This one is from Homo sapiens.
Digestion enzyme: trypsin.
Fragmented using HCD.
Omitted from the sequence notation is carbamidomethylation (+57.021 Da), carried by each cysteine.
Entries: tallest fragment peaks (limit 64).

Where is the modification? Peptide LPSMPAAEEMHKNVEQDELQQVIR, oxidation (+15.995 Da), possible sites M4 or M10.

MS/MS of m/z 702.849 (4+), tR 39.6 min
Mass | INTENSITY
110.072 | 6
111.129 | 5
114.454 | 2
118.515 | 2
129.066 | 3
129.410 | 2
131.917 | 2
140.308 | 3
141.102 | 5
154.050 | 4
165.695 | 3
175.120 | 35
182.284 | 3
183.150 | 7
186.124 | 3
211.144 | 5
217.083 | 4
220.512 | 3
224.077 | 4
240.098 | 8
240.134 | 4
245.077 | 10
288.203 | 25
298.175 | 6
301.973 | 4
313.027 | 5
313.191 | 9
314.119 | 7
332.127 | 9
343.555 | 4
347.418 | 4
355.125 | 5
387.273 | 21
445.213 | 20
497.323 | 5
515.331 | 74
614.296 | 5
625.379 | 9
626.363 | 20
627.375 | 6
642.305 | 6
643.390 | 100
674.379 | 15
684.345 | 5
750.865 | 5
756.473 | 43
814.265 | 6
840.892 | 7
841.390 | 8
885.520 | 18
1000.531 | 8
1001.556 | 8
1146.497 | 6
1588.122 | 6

Checked against b4 at 445.213 and b7 at 684.345: M4 fits, no fit for M10. site: M4 | peptide: LPSM(+15.99)PAAEEMHKNVEQDELQQVIR.

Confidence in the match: 0.95
Fragment assignments: y1 (175.120), y2 (288.203), y3 (387.273), y4 (515.331), y5 (643.390), y6 (756.473), y7 (885.520), y8 (1000.531), b2 (211.144), b3 (298.175), b4 (445.213), b7 (684.345), b15^2+ (840.892), y4-H2O (497.323), y5-NH3 (626.363), a2 (183.150), int(DE-CO) (217.083), int(PAA) (240.134), int(DE) (245.077), int(PSM(+15.99)-H2O) (314.119), int(PSM(+15.99)) (332.127), immonium H (110.072), b15^2+ iso1 (841.390)